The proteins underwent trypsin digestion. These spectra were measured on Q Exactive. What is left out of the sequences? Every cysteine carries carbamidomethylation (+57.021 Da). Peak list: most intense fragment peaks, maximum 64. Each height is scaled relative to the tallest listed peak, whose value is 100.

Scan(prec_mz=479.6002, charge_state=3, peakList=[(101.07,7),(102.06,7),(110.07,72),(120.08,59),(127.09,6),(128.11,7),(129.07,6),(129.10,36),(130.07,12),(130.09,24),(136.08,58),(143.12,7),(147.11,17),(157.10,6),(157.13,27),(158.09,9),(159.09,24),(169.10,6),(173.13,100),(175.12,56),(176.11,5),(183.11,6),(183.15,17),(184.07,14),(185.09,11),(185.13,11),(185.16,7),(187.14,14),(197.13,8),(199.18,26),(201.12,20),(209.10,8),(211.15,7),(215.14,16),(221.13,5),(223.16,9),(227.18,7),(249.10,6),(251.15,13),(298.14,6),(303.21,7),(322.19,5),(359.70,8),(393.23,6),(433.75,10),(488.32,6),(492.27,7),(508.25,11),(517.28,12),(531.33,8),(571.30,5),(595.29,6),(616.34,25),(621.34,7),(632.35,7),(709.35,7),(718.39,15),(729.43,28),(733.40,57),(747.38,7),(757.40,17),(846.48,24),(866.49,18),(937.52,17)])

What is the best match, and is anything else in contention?
LADSIAHLVLNDR
Conf.: near certain, 99%

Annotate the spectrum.
Imm-H	110.07
y(1)	175.12
y(6)	729.43
a(2)	157.13
y(5)	616.34
y(7)	866.49
y(8)	937.52
y(4)	517.28
b(2)	185.13
y(7)^2+	433.75
y(1)-NH3	158.09
internal-IAH	322.19
b(6)	571.30

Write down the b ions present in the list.
b2 and b6.

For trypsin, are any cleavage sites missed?
Missed sites: 0.

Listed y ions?
y1, y4, y5, y6, y7 and y8.